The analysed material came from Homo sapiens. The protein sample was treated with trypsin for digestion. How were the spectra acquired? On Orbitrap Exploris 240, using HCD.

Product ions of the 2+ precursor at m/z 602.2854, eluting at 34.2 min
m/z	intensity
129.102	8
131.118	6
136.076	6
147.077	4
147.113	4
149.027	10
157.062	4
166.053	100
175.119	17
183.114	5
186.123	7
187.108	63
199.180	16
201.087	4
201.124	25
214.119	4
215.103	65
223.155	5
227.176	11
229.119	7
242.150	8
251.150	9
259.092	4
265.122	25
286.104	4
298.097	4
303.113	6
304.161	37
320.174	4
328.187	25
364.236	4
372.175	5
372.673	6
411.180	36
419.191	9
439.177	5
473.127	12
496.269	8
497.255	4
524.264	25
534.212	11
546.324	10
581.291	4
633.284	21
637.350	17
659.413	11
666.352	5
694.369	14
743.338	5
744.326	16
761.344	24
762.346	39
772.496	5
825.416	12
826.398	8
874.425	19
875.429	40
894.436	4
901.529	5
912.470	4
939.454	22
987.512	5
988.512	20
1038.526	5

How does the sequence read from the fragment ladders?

In neutral form, the 2+ precursor at m/z 602.2854 has a mass of 1202.556 Da.

Here is the b series, read from the N-terminus and starting from a proton (1.007):
b 411.180: +410.173 = a gap that this step does not resolve
b 524.264: +113.084 = L/I
b 637.350: +113.086 = L/I
b 694.369: +57.019 = G
b 825.416: +131.047 = M
b 939.454: +114.038 = N
b 1038.526: +99.072 = V
Step from the final b ion to the whole peptide (MH+ - H2O): 147.03 = M(+15.99)

Partial sequence: [410.173 Da]LLGMNVM[Oxidation]. Leu and Ile weigh the same, so both are written L.

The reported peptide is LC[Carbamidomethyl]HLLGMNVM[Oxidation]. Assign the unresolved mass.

LC[Carbamidomethyl]H accounts for the 410.173 gap (calc. 410.174).
Peptide mass: 1202.561 Da (calculated).

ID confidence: 99%
Fragment ions: 166.05 is y1, 411.18 is b3, 265.12 is y2, 201.12 is y2-CH4SO, 524.26 is b4, 939.45 is b8, 637.35 is b5, 694.37 is b6, 825.42 is b7, 496.27 is a4, 303.11 is GMN internal, 1038.53 is b9, 364.24 is HLL internal